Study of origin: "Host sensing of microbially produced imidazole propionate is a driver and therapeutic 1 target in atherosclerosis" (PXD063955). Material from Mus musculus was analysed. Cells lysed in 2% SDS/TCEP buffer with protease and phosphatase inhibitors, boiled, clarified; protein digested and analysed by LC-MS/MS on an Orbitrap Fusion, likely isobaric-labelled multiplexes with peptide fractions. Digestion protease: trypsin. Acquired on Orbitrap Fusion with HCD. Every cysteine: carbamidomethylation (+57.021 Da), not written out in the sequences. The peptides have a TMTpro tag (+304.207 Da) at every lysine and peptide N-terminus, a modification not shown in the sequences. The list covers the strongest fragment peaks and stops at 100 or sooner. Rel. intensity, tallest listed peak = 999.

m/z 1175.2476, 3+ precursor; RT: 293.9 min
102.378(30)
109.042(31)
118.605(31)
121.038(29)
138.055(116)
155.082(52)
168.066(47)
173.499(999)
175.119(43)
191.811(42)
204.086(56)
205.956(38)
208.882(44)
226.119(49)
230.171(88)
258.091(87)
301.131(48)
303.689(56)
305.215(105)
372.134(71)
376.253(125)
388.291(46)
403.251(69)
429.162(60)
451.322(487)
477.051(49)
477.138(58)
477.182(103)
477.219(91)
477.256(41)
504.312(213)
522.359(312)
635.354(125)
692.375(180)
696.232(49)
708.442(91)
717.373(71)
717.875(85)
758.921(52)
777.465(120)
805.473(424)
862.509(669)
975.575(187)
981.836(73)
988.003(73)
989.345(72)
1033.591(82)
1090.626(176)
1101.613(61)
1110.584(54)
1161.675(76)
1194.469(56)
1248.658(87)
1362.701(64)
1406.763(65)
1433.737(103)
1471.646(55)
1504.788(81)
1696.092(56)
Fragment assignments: internal GP at 155.082, internal AGP at 226.119, internal PC at 258.091, internal NW at 301.131, cleaved tag at 305.215, internal PCN at 372.134, b1 at 376.253, y4(2+) at 403.251, y1 at 451.322, b2 at 504.312, y2 at 522.359, b3 at 635.354, b4 at 692.375, y3 at 708.442, y5 at 862.509, b7 at 975.575, y7 at 1090.626, b9-H2O at 1101.613, y8 at 1161.675, b10 at 1248.658, b11 at 1362.701, b12 at 1433.737, b13 at 1504.788
Candidates:
#1 AQMGIGLGSENAAGPCNWDEADIGPWAK (confidence 99%)
PTMs: only the fixed ones | Elemental formula: C141[13C]14H237N37[15N]4O48S2 | Mass error: +1.5 ppm | Intensity explained: 50% | Bond coverage: 16 of 27 | Precursor neutral mass: 3522.721 Da | Order taken from the database: I5-L7, G8-E10, G14-E20, D22-I23